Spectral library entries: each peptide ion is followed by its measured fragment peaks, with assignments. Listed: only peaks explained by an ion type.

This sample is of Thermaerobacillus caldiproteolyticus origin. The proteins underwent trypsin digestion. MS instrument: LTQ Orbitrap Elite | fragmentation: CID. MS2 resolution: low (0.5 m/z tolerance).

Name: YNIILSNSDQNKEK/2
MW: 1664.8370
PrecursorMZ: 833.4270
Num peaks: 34
278.1 28 b2
391.2 34 b3
392.2 7 b3 isotope
476.2 7 a4
504.4 16 b4
516.3 7 y9-H2O^2+
589.3 13 a5
600.4 6 b5-NH3
617.3 9 b5
629.5 15 y11-H2O^2+ or y5-NH3
638.7 15 y11^2+
646.4 23 y5
686.4 17 b6-H2O
687.4 17 b6-NH3
695.2 29 y12^2+
761.5 9 y6
790.4 7 a7
824.5 12 prec-H2O^2+
848.5 11 y7
962.5 21 y8
963.5 7 y8 isotope
1020.6 10 b9
1031.5 7 y9-H2O
1032.6 15 y9-NH3
1033.5 6 y9-NH3 isotope
1049.5 100 y9
1050.5 37 y9 isotope
1144.7 8 y10-H2O
1162.7 78 y10
1163.7 34 y10 isotope
1258.7 7 y11-NH3
1275.8 29 y11
1276.9 14 y11 isotope
1519.9 9 b13
P(correct): 99%

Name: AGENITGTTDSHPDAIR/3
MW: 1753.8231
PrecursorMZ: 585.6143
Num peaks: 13
175.1 6 y1
359.2 4 y3
423.2 21 b9^2+
457.2 9 y4-NH3 or a5
468.1 12 b5-NH3
485.2 16 b5
557.2 12 y10^2+
568.3 55 b6-H2O
571.3 12 y5
576.4 39 y11-H2O^2+
636.0 100 y12^2+
692.6 16 y13^2+
749.5 17 y14^2+
P(correct): 99%

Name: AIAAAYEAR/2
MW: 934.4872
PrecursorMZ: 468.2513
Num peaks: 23
157.1 18 a2 or y1-H2O
175.2 2 y1
185.0 24 b2
246.1 5 y2
256.1 19 b3
327.1 20 b4
370.2 7 a5
375.2 11 y3
398.2 30 b5
399.2 3 b5 isotope
459.3 33 prec-H2O^2+
538.2 50 y4
539.2 6 y4 isotope
561.2 9 b6
609.2 41 y5
610.2 5 y5 isotope
680.3 32 y6
681.3 4 y6 isotope
690.3 6 b7
691.4 2 b7 isotope
751.3 100 y7
752.4 17 y7 isotope
761.3 3 b8
P(correct): 99%